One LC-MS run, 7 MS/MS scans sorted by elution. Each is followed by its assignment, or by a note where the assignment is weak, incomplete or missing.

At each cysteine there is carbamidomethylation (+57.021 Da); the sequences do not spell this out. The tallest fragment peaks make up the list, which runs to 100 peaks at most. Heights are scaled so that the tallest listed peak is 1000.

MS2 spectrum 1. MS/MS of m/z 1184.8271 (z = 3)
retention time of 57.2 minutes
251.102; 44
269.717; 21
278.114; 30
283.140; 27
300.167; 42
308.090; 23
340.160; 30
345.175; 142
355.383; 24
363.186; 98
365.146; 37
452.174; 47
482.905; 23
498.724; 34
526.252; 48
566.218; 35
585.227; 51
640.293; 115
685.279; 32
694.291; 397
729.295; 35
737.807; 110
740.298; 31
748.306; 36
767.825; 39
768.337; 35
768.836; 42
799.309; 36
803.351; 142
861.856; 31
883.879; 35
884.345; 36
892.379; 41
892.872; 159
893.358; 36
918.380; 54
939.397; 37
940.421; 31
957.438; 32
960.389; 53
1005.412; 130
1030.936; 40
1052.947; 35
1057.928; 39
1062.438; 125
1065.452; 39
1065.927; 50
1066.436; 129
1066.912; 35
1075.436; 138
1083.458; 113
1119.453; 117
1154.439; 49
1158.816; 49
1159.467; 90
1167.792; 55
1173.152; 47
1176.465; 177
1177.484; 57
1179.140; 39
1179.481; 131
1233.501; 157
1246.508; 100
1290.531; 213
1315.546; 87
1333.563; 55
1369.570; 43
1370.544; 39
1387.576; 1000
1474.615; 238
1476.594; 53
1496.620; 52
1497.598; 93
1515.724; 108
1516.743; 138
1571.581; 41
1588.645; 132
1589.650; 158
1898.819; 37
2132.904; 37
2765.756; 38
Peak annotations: y14 = 1387.576; y14++ = 694.291; y15 = 1474.615; y13 = 1290.531; y11 = 1176.465; b16-NH3++ = 892.872; y30-H2O++ = 1589.650; y12 = 1233.501; y6 = 803.351; y3-H2O = 345.175; y16 = 1588.645; p-NH3+++ M+1 = 1179.481; y8 = 1005.412; y9 = 1062.438; y10 = 1119.453; y5 = 640.293; b19++ = 1083.458; y15++ = 737.807; b11-NH3 = 1246.508; y3 = 363.186; y11-NH3 = 1159.467; b12-NH3 = 1333.563; y7 = 918.380; b13-NH3 = 1496.620; y4 = 526.252; SYSN internal = 452.174; SY internal = 251.102; y14-H2O = 1369.570; b2 = 300.167; b16-H2O++ = 892.379; b18-H2O++ = 1030.936; y14-NH3 = 1370.544; p-NH3+++ = 1179.140; b8-NH3 = 939.397; YSN internal = 365.146; y15-NH3++ = 729.295; b9-NH3++ = 498.724; y14-H2O++ = 685.279; YN internal = 278.114; b3-NH3 = 340.160; b2-NH3 = 283.140
Candidate sequences:
- [Carbamyl]-QKGYNHGQGSYSYSNSYNSPGGGGGSDYNYESK	0.70
- QK[Carbamyl]GYNHGQGSYSYSNSYNSPGGGGGSDYNYESK	0.20
From protein: Interleukin enhancer-binding factor 3 (ILF3, Q12906)

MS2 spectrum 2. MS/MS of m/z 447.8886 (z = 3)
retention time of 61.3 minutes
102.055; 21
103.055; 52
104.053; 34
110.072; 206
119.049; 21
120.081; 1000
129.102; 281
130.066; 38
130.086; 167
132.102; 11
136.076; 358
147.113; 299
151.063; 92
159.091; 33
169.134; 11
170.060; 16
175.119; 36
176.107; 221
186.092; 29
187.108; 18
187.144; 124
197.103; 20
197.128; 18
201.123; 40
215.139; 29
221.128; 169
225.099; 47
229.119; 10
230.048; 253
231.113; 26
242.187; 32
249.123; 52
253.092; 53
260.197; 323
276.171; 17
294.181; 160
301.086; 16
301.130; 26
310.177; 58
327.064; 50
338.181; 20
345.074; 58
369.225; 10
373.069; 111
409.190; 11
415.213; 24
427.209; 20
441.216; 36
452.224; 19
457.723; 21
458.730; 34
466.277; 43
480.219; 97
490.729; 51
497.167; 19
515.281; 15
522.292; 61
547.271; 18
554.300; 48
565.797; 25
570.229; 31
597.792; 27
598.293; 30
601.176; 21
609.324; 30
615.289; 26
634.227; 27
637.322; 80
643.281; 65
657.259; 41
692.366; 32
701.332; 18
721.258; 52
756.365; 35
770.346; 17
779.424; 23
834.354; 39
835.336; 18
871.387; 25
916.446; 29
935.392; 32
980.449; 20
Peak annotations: immonium F = 120.081; immonium Y = 136.076; y2 = 260.197; y1 = 147.113; y1-H2O = 129.102; immonium H = 110.072; a2 = 221.128; y1-NH3 = 130.086; TI-CO internal = 187.144; b2 = 249.123; y8++ = 490.729; SH internal = 225.099; IS internal = 201.123; y6 = 756.365; y8-CH4SO++ = 458.730; immonium M = 104.053; y6-CH4SO = 692.366; y2-H2O = 242.187; y10++ M+1 = 598.293; y5 = 609.324; TI internal = 215.139; y8-CH4SO = 916.446; y10++ = 597.792; b2-H2O = 231.113; y10-CH4SO++ = 565.797; ISH internal = 338.181; SH-CO internal = 197.103; y8 = 980.449; M[Oxidation]YAD internal = 497.167; TI-H2O internal = 197.128; y9++ = 547.271; DI internal = 229.119
Candidate sequences:
- FTISHM[Oxidation]YADIK	0.99
Monoisotopic mass: 1340.6435 Da | From protein: General transcription factor IIH subunit 1 (GTF2H1, P32780)

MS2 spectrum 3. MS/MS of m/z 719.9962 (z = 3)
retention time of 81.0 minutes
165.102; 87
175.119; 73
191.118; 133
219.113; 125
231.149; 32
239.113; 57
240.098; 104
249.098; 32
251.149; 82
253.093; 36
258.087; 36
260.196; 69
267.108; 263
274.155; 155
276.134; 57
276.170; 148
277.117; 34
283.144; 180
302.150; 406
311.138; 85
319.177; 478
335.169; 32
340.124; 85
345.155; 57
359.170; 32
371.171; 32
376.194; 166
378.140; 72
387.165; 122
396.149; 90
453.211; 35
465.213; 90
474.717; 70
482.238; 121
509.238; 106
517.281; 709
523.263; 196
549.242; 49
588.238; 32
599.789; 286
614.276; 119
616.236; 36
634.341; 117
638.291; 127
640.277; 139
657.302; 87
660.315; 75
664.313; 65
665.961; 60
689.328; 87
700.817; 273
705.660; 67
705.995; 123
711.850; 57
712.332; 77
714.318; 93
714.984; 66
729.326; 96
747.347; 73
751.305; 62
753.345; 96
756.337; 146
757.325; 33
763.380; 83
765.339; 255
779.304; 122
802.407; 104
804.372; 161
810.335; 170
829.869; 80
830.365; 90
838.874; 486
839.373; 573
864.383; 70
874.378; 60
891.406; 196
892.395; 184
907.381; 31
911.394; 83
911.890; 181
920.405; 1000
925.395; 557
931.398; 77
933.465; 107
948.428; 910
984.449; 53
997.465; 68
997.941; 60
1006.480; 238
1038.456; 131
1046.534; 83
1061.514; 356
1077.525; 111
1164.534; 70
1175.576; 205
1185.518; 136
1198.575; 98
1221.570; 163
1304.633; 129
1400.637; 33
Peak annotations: y16++ = 920.405; y9 = 948.428; y15++ M+1 = 839.373; y15++ = 838.874; b2 = 319.177; b2-NH3 = 302.150; y10 = 1061.514; y11++ = 599.789; y13++ = 700.817; y14++ = 765.339; y4 = 523.263; y8 = 891.406; y16-NH3++ = 911.890; YF-CO internal = 283.144; y3 = 376.194; y7 = 804.372; y14-H2O++ = 756.337; b3 = 482.238; y11 = 1198.575; p-NH3+++ = 714.318; b3-NH3 = 465.213; y15-NH3++ = 830.365; y12++ = 657.302; YF internal = 311.138; SDH internal = 340.124; y16-H2O++ = 911.394; HL internal = 251.149; y15-H2O++ = 829.869; y9-NH3 = 931.398; y5 = 660.315; y1 = 175.119; y6 = 747.347; y9++ = 474.717; y8-NH3 = 874.378; y17++ = 984.449; b8++ = 549.242; DH internal = 253.093; SDHL internal = 453.211; FE internal = 277.117; y13 = 1400.637; y3-NH3 = 359.170
Candidate sequences:
- [Carbamyl]-FKYFESDHLGSGSHFSNR	0.99
Monoisotopic mass: 2156.9664 Da | From protein: Uveal autoantigen with coiled-coil domains and ankyrin repeats (UACA, Q9BZF9)

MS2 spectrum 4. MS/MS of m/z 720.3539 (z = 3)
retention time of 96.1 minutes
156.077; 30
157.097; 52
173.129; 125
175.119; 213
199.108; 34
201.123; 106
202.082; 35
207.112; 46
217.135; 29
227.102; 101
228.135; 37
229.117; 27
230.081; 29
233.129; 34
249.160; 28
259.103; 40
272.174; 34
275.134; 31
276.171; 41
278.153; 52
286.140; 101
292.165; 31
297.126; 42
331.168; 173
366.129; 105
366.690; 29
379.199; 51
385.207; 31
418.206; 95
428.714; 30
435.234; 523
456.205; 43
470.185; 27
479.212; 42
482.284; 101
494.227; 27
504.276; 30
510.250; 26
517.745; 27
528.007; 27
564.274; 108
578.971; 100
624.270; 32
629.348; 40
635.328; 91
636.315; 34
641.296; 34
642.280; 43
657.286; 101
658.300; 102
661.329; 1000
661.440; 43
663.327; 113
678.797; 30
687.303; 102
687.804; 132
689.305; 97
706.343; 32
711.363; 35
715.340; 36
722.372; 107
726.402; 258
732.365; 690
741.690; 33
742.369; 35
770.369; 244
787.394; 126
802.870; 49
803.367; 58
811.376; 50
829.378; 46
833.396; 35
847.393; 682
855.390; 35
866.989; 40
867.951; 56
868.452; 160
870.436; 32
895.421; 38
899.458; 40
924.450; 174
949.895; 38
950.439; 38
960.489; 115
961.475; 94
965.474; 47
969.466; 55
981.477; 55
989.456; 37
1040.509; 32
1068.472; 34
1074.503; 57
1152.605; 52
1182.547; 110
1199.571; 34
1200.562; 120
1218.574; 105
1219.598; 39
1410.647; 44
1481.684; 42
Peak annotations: y5 = 661.329; y6 = 732.365; y7 = 847.393; y3 = 435.234; b6 = 770.369; y1 = 175.119; b7-NH3 = 924.450; y5++ = 331.168; y11-H2O = 1200.562; b10-NH3 = 1182.547; y4 = 564.274; LD-CO internal = 201.123; y11 = 1218.574; YSD internal = 366.129; PE internal = 227.102; b5 = 657.286; y3-NH3 = 418.206; b8-NH3 = 981.477; b3 = 379.199; y7-H2O = 829.378; b12-NH3 = 1410.647; b13-NH3 = 1481.684; SDYI internal = 479.212; GSN internal = 259.103; NL internal = 228.135; y6-NH3 = 715.340; SN internal = 202.082; PE-CO internal = 199.108; b10 = 1199.571; b2 = 292.165; y6++ = 366.690; b4 = 494.227; LD internal = 229.117
Candidate sequences:
- KYSDYIK[Carbamyl]GSNLDAPEPYR	0.99
Monoisotopic mass: 2158.0331 Da | From protein: DNA (cytosine-5)-methyltransferase 1 (DNMT1, P26358)

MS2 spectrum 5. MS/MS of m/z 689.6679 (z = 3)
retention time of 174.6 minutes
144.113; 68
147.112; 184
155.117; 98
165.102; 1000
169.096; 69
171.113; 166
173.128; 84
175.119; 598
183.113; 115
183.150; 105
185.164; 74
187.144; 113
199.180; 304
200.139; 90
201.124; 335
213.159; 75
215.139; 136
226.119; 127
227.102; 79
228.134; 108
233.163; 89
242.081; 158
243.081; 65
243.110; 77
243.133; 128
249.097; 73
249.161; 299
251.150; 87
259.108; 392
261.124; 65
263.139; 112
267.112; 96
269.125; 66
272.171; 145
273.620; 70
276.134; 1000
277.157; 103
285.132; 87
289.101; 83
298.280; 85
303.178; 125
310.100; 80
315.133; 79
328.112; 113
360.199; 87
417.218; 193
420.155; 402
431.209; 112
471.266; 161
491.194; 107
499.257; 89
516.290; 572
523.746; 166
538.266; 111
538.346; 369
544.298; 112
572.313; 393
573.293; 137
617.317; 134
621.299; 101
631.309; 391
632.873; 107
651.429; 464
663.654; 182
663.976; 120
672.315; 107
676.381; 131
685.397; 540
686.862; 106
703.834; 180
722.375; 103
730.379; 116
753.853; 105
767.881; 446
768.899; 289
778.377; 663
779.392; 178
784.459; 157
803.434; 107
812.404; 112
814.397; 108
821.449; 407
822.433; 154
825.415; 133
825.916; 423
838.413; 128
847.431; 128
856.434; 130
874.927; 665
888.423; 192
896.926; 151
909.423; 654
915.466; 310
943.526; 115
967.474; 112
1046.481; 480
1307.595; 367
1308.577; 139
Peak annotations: y15++ = 874.927; y7 = 778.377; y8 = 909.423; y1 = 175.119; y5 = 516.290; y9 = 1046.481; y13++ = 767.881; y6 = 631.309; y11 = 1307.595; y4 = 417.218; y12++ = 703.834; y9++ = 523.746; b7-H2O = 856.434; y2 = 303.178; y5-NH3 = 499.257; y3 = 360.199; GGQ internal = 243.110
Candidate sequences:
- [Carbamyl]-FQVDKVNFHMFDVGGQR	0.99
Monoisotopic mass: 2065.9792 Da

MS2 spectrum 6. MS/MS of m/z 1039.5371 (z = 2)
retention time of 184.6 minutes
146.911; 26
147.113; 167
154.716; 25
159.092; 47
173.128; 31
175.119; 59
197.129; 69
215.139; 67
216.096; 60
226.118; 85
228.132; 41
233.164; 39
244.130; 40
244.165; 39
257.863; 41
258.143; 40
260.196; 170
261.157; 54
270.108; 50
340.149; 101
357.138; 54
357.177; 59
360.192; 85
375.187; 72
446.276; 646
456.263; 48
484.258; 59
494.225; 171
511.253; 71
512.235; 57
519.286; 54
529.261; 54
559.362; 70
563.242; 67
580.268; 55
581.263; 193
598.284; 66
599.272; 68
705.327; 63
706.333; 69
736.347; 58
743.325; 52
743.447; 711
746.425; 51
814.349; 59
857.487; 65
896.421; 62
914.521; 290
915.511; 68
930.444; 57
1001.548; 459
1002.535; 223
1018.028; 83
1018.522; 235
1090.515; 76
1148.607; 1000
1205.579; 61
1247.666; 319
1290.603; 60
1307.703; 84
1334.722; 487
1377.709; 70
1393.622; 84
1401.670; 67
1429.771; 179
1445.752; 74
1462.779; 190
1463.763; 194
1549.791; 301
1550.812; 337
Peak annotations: y10 = 1148.607; y6 = 743.447; y3 = 446.276; y12 = 1334.722; y9 = 1001.548; y11 = 1247.666; y14 = 1549.791; y8 = 914.521; y13 = 1462.779; y2 = 260.196; y1 = 147.113; y13-NH3 = 1445.752; b4-H2O = 511.253; y4 = 559.362; b5-NH3 = 599.272; b5-H2O = 598.284; y7 = 857.487; SQ internal = 216.096; b7-NH3 = 814.349; PSIW internal = 484.258; b4-NH3 = 512.235; b8 = 930.444; b4 = 529.261; immonium W = 159.092; a2 = 258.143; DK internal = 244.130
Candidate sequences:
- [Carbamyl]-ELDKSQSVFSGNPSIWLK	0.70
- ELDK[Carbamyl]SQSVFSGNPSIWLK	0.30
From protein: Transmembrane protein 214 (TMEM214, Q6NUQ4)

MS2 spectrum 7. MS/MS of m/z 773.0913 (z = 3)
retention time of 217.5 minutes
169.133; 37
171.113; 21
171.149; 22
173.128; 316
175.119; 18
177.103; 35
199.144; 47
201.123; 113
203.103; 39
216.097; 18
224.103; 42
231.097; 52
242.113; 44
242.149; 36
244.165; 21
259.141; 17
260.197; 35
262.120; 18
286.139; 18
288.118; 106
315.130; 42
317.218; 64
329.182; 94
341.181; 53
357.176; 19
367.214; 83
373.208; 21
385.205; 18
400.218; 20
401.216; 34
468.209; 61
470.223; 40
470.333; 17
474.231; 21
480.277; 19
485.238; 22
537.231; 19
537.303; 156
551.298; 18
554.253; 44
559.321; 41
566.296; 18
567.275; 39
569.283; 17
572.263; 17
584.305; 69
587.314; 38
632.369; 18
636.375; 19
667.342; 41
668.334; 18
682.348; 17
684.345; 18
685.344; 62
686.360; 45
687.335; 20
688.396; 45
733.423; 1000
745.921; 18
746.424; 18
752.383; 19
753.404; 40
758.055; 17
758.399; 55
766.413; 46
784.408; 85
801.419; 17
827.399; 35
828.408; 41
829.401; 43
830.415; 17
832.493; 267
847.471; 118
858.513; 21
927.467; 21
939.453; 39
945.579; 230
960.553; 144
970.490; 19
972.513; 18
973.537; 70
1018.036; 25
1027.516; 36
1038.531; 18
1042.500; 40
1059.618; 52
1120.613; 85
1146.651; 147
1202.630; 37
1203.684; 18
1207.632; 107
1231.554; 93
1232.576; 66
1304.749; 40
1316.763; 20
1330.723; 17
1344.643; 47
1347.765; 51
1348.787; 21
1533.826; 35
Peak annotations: y7 = 733.423; a2 = 173.128; y8 = 832.493; y9 = 945.579; y5 = 537.303; b2 = 201.123; b3 = 329.182; b8 = 784.408; y7++ = 367.214; y3 = 317.218; b7 = 685.344; y13 = 1347.765; b8-H2O = 766.413; b6-H2O = 554.253; QAD internal = 315.130; b7-H2O = 667.342; PVGYGI internal = 587.314; IQ internal = 242.149; b10 = 1027.516; y14 = 1533.826; y2 = 260.197; PVGYG internal = 474.231; GL internal = 171.113; b4 = 400.218; ADGL internal = 357.176; y4 = 480.277; y6 = 636.375; b9 = 970.490; DGL internal = 286.139; DGLV internal = 385.205; b7-NH3 = 668.334; y13-NH3 = 1330.723; b6 = 572.263; SK[Carbamyl] internal = 259.141
Candidate sequences:
- SIQADGLVWGSSK[Carbamyl]LVPVGYGIK	0.99
Monoisotopic mass: 2316.2478 Da | From protein: Elongation factor 1-beta (EEF1B2, P24534)

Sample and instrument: Organism of origin: Homo sapiens. Recorded for this sample: strain: LoVo. Protein cleavage by trypsin. Frag. method: HCD.